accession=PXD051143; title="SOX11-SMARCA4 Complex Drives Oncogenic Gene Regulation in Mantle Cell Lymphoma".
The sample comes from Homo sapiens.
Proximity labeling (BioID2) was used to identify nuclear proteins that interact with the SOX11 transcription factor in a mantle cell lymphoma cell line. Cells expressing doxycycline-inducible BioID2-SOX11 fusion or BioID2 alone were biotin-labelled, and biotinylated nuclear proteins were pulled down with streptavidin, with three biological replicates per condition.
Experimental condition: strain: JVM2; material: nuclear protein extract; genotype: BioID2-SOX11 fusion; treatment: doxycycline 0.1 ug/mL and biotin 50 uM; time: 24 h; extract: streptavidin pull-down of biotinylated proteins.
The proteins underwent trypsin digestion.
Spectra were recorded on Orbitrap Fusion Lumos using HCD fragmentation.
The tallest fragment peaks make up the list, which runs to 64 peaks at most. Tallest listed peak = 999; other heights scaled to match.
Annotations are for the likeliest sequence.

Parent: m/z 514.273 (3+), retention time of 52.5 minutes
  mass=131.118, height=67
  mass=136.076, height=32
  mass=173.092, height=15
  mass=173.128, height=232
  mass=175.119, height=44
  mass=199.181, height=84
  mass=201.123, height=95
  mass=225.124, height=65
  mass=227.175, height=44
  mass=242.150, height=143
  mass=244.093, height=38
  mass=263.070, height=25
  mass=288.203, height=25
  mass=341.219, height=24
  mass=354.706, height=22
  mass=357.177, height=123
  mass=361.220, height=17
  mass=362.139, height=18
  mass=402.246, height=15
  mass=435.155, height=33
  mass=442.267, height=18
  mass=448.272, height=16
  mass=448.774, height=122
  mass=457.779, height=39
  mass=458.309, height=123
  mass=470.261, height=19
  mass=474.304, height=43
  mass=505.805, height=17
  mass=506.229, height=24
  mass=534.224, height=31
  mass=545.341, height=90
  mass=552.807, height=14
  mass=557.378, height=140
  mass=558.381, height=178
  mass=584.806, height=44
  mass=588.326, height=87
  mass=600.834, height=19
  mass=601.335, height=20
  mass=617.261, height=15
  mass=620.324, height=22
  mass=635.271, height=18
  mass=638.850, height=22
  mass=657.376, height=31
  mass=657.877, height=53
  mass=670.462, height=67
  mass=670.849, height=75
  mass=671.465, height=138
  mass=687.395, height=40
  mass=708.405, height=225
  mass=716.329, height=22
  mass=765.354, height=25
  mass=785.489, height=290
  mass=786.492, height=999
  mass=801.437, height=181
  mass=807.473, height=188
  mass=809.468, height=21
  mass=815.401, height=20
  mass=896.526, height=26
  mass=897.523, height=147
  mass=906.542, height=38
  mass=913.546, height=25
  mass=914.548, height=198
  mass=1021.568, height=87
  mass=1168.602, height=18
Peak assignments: {"175.12": "y1 +R", "361.22": "y2 +K[Carboxymethyl]", "474.30": "y3 +L", "545.34": "y4 +A", "708.41": "y5 +Y", "354.71": "y5++", "807.47": "y6 +V", "906.54": "y7 +V", "1021.57": "y8 +D", "1168.60": "y9 +M[Oxidation]", "584.81": "y9++", "620.32": "y10++ +A", "670.85": "y11++ +T", "201.12": "b2 +TV", "635.27": "b6", "552.81": "y9-CH4SO++", "588.33": "y10-CH4SO++", "638.85": "y11-CH4SO++", "617.26": "b6-H2O", "716.33": "b7-H2O", "815.40": "b8-H2O", "173.13": "a2", "362.14": "M[Oxidation]DV internal", "435.16": "TAM[Oxidation]D internal", "136.08": "imm. Y"}
First choice: TVTAM[Oxidation]DVVYALK[Carboxymethyl]R
Probability correct: 0.75
Observed mass: 1539.797 Da